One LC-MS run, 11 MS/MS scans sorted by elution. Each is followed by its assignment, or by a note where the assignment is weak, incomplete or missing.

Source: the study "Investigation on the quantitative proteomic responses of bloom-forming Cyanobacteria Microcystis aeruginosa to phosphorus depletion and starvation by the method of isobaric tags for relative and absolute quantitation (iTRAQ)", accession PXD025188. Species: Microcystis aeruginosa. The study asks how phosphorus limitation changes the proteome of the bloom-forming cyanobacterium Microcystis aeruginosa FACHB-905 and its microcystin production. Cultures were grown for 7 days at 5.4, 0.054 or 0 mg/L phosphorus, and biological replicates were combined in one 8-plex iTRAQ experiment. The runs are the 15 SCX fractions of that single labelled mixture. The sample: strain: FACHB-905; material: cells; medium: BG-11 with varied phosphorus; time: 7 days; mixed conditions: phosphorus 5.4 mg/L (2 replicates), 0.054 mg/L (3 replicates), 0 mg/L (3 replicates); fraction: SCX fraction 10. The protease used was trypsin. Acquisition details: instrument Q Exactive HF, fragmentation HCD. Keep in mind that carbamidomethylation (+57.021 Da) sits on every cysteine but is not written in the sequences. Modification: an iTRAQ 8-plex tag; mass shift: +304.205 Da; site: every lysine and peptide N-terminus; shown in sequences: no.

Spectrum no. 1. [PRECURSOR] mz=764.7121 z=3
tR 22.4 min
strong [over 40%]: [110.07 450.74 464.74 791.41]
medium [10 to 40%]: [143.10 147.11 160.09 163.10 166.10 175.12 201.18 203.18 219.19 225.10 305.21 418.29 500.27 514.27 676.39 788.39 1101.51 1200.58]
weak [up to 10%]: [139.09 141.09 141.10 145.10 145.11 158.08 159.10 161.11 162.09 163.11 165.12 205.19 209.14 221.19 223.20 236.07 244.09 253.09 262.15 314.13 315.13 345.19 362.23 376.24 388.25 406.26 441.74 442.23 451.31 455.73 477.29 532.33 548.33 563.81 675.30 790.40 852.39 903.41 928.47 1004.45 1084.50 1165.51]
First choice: TAAQDHVVPTDLSNEM[Oxidation]SR via the M+1 peak
Confidence: confident
Monoisotopic mass: 2290.1166 Da | Matched intensity: 56% | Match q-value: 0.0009 | Protein's organism: Microcystis aeruginosa
Annotation:
H immonium 110.07
b6^2 464.74
b5 791.41
y10-64 1101.51
y7-64 788.39
b7^2 514.27
whole tag 305.21
int. DH-28 225.10
y1 175.12
b4 676.39
y11-64 1200.58
b3 548.33
b2 477.29
y10 1165.51
b6 928.47
b1 406.26
y3-64 345.19
int. PTD 314.13
int. QD 244.09
int. DH 253.09
y8-64 903.41
y6-64 675.30
y7 852.39
b8^2 563.81
y9-64 1004.45
b6-18^2 455.73
y2 262.15

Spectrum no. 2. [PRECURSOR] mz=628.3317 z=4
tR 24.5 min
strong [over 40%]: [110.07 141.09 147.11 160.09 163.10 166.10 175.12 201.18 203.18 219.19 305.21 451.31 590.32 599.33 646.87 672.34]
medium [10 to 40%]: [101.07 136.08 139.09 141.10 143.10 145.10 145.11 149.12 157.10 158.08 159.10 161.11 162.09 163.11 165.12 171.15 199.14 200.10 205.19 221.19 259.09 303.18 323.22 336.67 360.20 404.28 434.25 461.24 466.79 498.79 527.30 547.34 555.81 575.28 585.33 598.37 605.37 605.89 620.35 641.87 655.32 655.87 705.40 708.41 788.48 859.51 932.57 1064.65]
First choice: EIIQAHGGSIVAQNDPNTGGAR via the M+1 peak
Confidence: probable
Monoisotopic mass: 2508.2988 Da | Matched intensity: 36% | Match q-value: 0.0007 | Protein's organism: Microcystis aeruginosa
Annotation:
y7 672.34
b9-18^2 590.32
b9^2 599.33
y1 175.12
H immonium 110.07
whole tag 305.21
b10-18^2 646.87
b1 434.25
b8^2 555.81
Q immonium 101.07
b5 859.51
b11^2 705.40
y5 461.24
b6^2 498.79
y7^2 336.67
b2 547.34
y4 360.20
b4 788.48
y6 575.28
b7^2 527.30
b10^2 655.87
y7-17 655.32
y3 303.18

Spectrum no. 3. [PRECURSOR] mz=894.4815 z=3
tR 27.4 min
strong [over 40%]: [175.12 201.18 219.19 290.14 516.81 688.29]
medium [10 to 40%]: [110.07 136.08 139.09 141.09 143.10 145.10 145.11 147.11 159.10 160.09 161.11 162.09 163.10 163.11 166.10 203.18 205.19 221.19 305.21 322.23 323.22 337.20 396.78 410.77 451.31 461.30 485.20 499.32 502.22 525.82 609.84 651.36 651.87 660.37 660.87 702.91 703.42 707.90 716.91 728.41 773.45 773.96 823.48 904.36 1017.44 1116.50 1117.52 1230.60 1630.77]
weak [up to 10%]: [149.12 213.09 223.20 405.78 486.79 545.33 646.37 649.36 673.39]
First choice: TKPN[Deamidated]GETILVITDGEPDDR via the M+2 peak
Confidence: probable
Monoisotopic mass: 2678.4224 Da | Matched intensity: 46% | Protein's organism: Microcystis aeruginosa
Annotation:
y2 290.14
y1 175.12
y6 688.29
b4-18^2 516.81
b8-18^2 716.91
b9-17^2 773.96
b7-17^2 660.87
y4 502.22
b7-18^2 660.37
y9 1017.44
b9-18^2 773.45
y8 904.36
whole tag 305.21
b10-17^2 823.48
b4^2 525.82
b2-18^2 410.77
y4-17 485.20
y10 1116.50
b6-18^2 609.84
int. PN[Deamidated] 213.09
b5-18^2 545.33

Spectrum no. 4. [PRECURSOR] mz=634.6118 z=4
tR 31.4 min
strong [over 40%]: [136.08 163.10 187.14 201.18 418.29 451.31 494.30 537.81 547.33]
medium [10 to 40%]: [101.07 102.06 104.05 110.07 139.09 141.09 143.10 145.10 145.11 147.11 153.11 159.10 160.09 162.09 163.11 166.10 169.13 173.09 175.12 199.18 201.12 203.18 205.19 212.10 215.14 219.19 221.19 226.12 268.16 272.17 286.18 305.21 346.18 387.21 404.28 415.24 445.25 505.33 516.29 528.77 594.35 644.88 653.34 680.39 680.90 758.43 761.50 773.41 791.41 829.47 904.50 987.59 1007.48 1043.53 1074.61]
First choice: LEPNAMTLATISPEGKPR via the M+2 peak
Confidence: confident
Monoisotopic mass: 2532.4195 Da | Matched intensity: 38% | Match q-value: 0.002 | Protein's organism: Microcystis aeruginosa
Annotation:
b2 547.33
b1 418.29
y7^2 537.81
y6^2 494.30
b5 829.47
y1 175.12
y6 987.59
b4 758.43
M immonium 104.05
y7 1074.61
y9^2 644.88
int. TLA-18 268.16
y2 272.17
y10^2 iso1 680.90
E immonium 102.06
y10^2 680.39
b7-18 1043.53
y4 761.50
y8^2 594.35
int. TLA 286.18
int. MTL 346.18

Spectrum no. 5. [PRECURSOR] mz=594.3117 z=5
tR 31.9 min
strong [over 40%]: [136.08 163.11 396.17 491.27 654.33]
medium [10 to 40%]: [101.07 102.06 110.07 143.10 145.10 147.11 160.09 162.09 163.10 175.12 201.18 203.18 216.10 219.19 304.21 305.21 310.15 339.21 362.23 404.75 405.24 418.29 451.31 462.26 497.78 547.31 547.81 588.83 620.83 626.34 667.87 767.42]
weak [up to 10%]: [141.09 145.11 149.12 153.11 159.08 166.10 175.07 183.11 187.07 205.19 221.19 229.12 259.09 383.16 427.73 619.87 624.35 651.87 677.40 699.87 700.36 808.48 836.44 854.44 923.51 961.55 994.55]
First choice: GEYLSSSQLDALSAM[Oxidation]VADSNKR via the M+1 peak
Confidence: probable
Monoisotopic mass: 2965.5276 Da | Matched intensity: 44% | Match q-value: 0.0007 | Protein's organism: Microcystis aeruginosa
Annotation:
b3 654.33
b2 491.27
Y immonium 136.08
y4^2 404.75
y6^2 497.78
y7^2 iso1 547.81
b4 767.42
y10-64^2 667.87
whole tag 305.21
y2^2 304.21
E immonium 102.06
b1 362.23
Q immonium 101.07
y1 175.12
y5^2 462.26
y7^2 547.31
y8-64^2 588.83
a3 626.34
y8^2 620.83
y10^2 iso1 700.36
y10^2 699.87
y5 923.51
y4 808.48
b5-18 836.44
y6 994.55
b5 854.44

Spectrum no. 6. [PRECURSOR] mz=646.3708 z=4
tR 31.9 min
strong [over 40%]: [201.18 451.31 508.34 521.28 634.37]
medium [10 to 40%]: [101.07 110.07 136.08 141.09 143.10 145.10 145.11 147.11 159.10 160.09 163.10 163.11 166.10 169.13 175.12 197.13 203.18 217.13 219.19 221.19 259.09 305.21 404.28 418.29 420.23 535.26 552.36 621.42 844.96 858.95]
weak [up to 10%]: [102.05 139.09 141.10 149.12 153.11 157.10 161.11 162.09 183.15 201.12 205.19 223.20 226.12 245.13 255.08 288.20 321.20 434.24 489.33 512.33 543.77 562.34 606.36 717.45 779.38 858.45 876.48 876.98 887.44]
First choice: TDIPVN[Deamidated]IYRPNQPFIGK via the M+1 peak
Confidence: possible
Other possibilities: TDIPVNIYRPNQ[Deamidated]PFIGK via the M+1 peak (unlikely)
Annotation under the best match:
b2 521.28
y2 508.34
y1 451.31
b3 634.37
Y immonium 136.08
y3 621.42
b12^2 858.95
Q immonium 101.07
y12^2 iso1 876.98
y12^2 876.48
a3 606.36

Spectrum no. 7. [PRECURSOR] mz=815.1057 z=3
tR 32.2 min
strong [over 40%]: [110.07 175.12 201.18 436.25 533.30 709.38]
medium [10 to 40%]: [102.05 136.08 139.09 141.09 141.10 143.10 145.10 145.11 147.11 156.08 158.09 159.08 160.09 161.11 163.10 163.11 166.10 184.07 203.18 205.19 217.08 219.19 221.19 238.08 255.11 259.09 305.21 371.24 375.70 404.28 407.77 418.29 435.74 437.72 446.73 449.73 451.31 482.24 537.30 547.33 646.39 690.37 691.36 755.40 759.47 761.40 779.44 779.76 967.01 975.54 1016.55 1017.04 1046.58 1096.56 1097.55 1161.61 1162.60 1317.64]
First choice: QEQAHLLGYSTYAEVSLAR via the M+3 peak
Confidence: unlikely
Annotation:
H immonium 110.07
y1 175.12
b5^2 449.73
b4 761.40
Y immonium 136.08
b3 690.37
E immonium 102.05
y1-17 158.09
y10 1096.56

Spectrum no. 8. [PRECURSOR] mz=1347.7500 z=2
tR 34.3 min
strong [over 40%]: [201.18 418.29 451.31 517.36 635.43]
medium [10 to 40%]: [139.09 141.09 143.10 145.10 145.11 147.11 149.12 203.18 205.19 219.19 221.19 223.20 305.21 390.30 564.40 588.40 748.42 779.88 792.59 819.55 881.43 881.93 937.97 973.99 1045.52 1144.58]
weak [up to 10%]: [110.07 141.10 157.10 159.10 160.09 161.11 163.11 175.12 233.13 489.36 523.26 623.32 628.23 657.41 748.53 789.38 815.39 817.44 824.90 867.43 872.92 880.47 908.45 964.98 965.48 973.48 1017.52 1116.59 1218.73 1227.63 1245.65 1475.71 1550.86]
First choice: LVACCHVTTETANLAIALK via the M+1 peak
Confidence: confident
Monoisotopic mass: 2692.4866 Da | Matched intensity: 58% | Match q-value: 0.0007 | Protein's organism: Microcystis aeruginosa
Annotation:
b1 418.29
y1 451.31
b2 517.36
y3 635.43
b13^2 iso1 881.93
b6 1045.52
b3 588.40
y2 564.40
b13^2 881.43
b14^2 937.97
b15^2 iso1 973.99
b7 1144.58
b11-18^2 779.88
b4 748.42
a1 390.30
y5 819.55
a6 1017.52
b15^2 973.48
b12-18^2 815.39
b5 908.45
a2 489.36
b15-17^2 iso1 965.48
a7 1116.59
b10 1475.71
b8-18 1227.63
b15-17^2 964.98
H immonium 110.07
b13-17^2 872.92

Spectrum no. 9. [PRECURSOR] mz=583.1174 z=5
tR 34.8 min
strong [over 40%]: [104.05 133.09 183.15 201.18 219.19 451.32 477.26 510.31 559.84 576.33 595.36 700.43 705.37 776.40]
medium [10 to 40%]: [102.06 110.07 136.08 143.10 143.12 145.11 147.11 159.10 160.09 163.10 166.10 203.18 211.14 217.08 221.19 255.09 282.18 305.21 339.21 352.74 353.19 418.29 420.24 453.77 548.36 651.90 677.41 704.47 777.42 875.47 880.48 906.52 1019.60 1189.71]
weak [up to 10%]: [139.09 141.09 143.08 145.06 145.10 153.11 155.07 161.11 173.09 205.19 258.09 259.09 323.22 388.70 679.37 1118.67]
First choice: DGVEAVGSMGSDTPLAVLSDRPK via the M+2 peak
Confidence: confident
Monoisotopic mass: 2908.5425 Da | Matched intensity: 63% | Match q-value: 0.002 | Protein's organism: Microcystis aeruginosa
Annotation:
b4 705.37
b5 776.40
y8^2 595.36
b2 477.26
M immonium 104.05
b3 576.33
int. PL-28 183.15
y10^2 700.43
y6^2 510.31
y1 451.32
y7^2 559.84
b1 420.24
E immonium 102.06
y5^2 453.77
int. PL 211.14
y9^2 651.90
int. PLA 282.18
whole tag 305.21
y6 1019.60
y14^2 880.48
y3^2 352.74
b6 875.47
y5 906.52
int. DT 217.08
y2 548.36
y3 704.47
y8 1189.71
int. GS 145.06
y7 1118.67

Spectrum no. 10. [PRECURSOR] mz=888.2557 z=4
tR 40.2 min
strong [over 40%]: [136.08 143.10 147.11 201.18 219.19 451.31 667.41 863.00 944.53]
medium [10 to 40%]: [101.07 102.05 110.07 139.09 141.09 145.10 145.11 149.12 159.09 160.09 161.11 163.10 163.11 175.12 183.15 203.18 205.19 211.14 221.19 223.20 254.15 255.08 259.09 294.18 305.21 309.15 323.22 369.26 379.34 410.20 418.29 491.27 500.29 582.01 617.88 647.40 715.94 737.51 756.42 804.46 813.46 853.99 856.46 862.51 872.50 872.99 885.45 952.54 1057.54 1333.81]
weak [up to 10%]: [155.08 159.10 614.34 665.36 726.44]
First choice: KPGTIEVPPN[Deamidated]TPLNQAILTAGDFDK
Confidence: possible
Other possibilities: KPGTIEVPPNTPLNQAILTAGDFDK via the M+1 peak (unlikely)
Annotation under the best match:
y1 451.31
b7^2 667.41
whole tag 305.21
b1^2 369.26
b1 737.51
y5 885.45
b11^2 872.50
b6^2 617.88
Q immonium 101.07
E immonium 102.05
b10-17^2 813.46
b7 1333.81
y7 1057.54
b8^2 715.94

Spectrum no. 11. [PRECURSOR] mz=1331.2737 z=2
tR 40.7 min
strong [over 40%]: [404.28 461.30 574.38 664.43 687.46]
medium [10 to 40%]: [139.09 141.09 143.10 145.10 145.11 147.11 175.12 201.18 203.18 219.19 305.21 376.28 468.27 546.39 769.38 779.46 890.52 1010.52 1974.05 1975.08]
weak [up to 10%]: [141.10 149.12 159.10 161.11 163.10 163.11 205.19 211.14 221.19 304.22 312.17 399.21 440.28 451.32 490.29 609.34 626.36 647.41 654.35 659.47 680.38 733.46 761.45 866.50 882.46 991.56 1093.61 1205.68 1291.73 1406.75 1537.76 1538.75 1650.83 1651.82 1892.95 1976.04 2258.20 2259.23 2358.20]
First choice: VGILPLEEVDVVNLSN[Deamidated]GKR via the M+1 peak
Confidence: likely
Annotation:
y3 664.43
b2 461.30
b3 574.38
b1 404.28
b4 687.46
a3 546.39
whole tag 305.21
y1 175.12
y15 1974.05
y4 779.46
a1 376.28
y9 1291.73
y13^2 882.46
a4 659.47
y3-17 647.41
y7 1093.61
y4-18 761.45
int. LP 211.14
y5 866.50